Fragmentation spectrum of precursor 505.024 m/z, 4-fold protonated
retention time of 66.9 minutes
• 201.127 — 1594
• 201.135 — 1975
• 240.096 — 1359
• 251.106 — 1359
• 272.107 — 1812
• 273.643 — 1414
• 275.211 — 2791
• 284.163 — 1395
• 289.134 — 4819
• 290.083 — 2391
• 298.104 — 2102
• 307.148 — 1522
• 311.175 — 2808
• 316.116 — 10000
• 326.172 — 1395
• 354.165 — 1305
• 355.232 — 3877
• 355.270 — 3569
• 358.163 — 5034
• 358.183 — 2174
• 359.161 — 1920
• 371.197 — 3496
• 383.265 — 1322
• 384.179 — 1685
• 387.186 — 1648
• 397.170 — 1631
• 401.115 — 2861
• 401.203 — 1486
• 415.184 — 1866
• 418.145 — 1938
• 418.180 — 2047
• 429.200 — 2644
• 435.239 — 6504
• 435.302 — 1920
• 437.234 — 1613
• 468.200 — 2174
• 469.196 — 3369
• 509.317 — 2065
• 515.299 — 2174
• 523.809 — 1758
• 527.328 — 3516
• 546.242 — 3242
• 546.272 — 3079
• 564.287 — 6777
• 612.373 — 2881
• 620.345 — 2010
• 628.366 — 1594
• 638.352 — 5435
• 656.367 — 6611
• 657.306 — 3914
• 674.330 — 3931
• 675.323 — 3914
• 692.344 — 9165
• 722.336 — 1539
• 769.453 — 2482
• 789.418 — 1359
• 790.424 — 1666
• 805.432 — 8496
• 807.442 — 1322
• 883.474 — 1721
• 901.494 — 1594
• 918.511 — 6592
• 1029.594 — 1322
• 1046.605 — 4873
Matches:
1. DINTIEDAVKLLQEC[+57.0215]KK | probable, 90%
PTMs: carbamidomethylation on C15
Molecular formula: C86H149N23O30S
Cleavages seen: 7 of 16
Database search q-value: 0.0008
From protein: NAD-dependent protein deacetylase sirtuin-1 (SIRT1, Q96EB6)
Protein positions: 239-255
Species: Homo sapiens
Measured neutral mass: 2016.067 Da
Assignments:
• 201.127 — 1594 a2+
• 201.135 — 1975 ?
• 240.096 — 1359 ?
• 251.106 — 1359 ?
• 272.107 — 1812 ?
• 273.643 — 1414 y4-H2O++
• 275.211 — 2791 y2+
• 284.163 — 1395 ?
• 289.134 — 4819 ?
• 290.083 — 2391 ?
• 298.104 — 2102 internal EDA-H2O
• 307.148 — 1522 ?
• 311.175 — 2808 ?
• 316.116 — 10000 internal EDA
• 326.172 — 1395 ?
• 354.165 — 1305 ?
• 355.232 — 3877 ?
• 355.270 — 3569 internal KLL
• 358.163 — 5034 internal IED
• 358.183 — 2174 ?
• 359.161 — 1920 ?
• 371.197 — 3496 internal LQE
• 383.265 — 1322 ?
• 384.179 — 1685 ?
• 387.186 — 1648 ?
• 397.170 — 1631 ?
• 401.115 — 2861 ?
• 401.203 — 1486 ?
• 415.184 — 1866 internal EDAV
• 418.145 — 1938 internal QEC[+57.0215]
• 418.180 — 2047 internal EC[+57.0215]K
• 429.200 — 2644 internal IEDA
• 435.239 — 6504 y3+
• 435.302 — 1920 ?
• 437.234 — 1613 ?
• 468.200 — 2174 ?
• 469.196 — 3369 ?
• 509.317 — 2065 ?
• 515.299 — 2174 y8-NH3++
• 523.809 — 1758 y8++
• 527.328 — 3516 ?
• 546.242 — 3242 internal QEC[+57.0215]K
• 546.272 — 3079 y4-H2O+
• 564.287 — 6777 y4+
• 612.373 — 2881 ?
• 620.345 — 2010 ?
• 628.366 — 1594 ?
• 638.352 — 5435 ?
• 656.367 — 6611 ?
• 657.306 — 3914 ?
• 674.330 — 3931 y5-H2O+
• 675.323 — 3914 y5-NH3+
• 692.344 — 9165 y5+
• 722.336 — 1539 ?
• 769.453 — 2482 ?
• 789.418 — 1359 ?
• 790.424 — 1666 ?
• 805.432 — 8496 y6+
• 807.442 — 1322 ?
• 883.474 — 1721 ?
• 901.494 — 1594 y7-NH3+
• 918.511 — 6592 y7+
• 1029.594 — 1322 y8-NH3+
• 1046.605 — 4873 y8+

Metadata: This one is from Homo sapiens. The study examines how the deacetylase Sirt1 binds and deacetylates the tumor suppressor p53, using recombinant proteins expressed in E. coli. Acetylated and non-acetylated p53 variants (monomeric, dimeric, tetrameric) were incubated with Sirt1 and analysed by native MS, time-resolved deacetylation LC-MS and DSBU cross-linking MS. Recombinant proteins cross-linked with DSBU (50-fold excess, 4 °C, 60 min) or incubated with NAD+; digested with trypsin/AspN or ArgC; nano-LC C18 120 min gradient; timsTOF Pro DDA-PASEF. The sample: material: recombinant Sirt1; treatment: DSBU cross-linking; extract: AspN and trypsin digest. Digest: trypsin.